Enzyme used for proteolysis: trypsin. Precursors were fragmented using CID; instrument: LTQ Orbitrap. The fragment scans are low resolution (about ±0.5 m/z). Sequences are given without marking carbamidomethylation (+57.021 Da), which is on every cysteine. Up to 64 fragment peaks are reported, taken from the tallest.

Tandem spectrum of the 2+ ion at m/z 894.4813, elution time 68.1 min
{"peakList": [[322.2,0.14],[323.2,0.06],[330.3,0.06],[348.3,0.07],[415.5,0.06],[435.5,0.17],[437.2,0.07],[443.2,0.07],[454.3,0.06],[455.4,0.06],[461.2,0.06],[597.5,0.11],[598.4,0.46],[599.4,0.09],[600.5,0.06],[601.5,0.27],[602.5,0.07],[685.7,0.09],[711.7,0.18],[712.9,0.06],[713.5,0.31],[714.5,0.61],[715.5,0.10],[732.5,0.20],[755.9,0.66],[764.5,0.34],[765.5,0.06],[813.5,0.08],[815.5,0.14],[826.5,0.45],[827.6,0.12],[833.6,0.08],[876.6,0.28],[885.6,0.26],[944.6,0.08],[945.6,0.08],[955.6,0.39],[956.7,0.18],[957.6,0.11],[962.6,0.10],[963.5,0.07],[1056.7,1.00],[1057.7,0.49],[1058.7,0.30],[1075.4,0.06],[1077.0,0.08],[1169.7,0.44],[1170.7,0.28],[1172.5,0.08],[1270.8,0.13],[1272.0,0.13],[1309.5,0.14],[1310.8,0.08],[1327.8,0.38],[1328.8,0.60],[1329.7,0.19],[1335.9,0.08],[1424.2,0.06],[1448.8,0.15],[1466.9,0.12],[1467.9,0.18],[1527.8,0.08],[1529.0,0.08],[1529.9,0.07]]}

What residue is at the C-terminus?
R, that is, arginine.

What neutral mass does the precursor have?
1786.948 Da; that is (m/z − 1.00728) times 2.

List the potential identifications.
#1 FLSLGTLTEIDYLFR (almost certain)

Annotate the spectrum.
- y2, 322.2
- b3-H2O, 330.3
- b3, 348.3
- y3, 435.5
- b4-H2O, 443.2
- b4, 461.2
- y4, 598.4
- y4 13C, 599.4
- b6-H2O, 601.5
- b6-H2O 13C, 602.5
- y5, 713.5
- b7-H2O, 714.5
- b7-H2O 13C, 715.5
- b7, 732.5
- y13 2+, 764.5
- b8-H2O, 815.5
- y6, 826.5
- y6 13C, 827.6
- b8, 833.6
- precursor-H2O 2+, 885.6
- b9-H2O, 944.6
- y7, 955.6
- y7 13C, 956.7
- b9, 962.6
- b9 13C, 963.5
- y8, 1056.7
- y8 13C, 1057.7
- y9, 1169.7
- y9 13C, 1170.7
- y10, 1270.8
- y10 13C, 1272.0
- y11-NH3, 1310.8
- y11, 1327.8
- b13-H2O, 1448.8
- b13, 1466.9
- y13, 1527.8

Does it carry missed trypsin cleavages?
It has none.